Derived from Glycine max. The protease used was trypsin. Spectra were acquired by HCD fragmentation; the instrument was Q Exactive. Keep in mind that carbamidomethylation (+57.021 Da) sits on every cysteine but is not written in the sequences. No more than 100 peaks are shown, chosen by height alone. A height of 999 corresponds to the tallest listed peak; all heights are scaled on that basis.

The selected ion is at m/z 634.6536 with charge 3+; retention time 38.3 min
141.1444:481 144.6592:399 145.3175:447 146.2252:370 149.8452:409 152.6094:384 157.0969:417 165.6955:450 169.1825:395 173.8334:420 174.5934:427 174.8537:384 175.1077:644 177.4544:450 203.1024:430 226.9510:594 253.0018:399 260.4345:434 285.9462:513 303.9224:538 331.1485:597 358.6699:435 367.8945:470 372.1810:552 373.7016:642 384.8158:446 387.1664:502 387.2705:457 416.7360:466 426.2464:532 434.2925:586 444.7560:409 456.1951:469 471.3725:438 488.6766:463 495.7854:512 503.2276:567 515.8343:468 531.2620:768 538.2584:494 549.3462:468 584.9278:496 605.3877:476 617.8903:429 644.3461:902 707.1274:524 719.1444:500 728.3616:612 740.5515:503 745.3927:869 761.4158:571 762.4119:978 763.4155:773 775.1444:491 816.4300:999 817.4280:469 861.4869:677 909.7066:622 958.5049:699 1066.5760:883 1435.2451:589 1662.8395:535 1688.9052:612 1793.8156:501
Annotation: [(531.2620, "y4"), (644.3461, "y5 +L"), (745.3927, "y6 +T"), (816.4300, "y7 +A"), (958.5049, "y9 +AA"), (203.1024, "b2 +TT"), (728.3616, "y6-NH3"), (175.1077, "a2"), (817.4280, "y7 isotope")]
Hits: {"TTPGGVAASMAAAATLNQNR": "90%"}
Molecular formula: C77H132N26O28S | Precursor error: -1.9 ppm | Matched intensity: 19% | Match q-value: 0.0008 | Protein match: SMP domain-containing protein (LOC100809281, I1L849) | Protein's organism: Glycine max | Neutral mass: 1900.939 Da | Order not shown by the fragments: P3-A11, N17-R20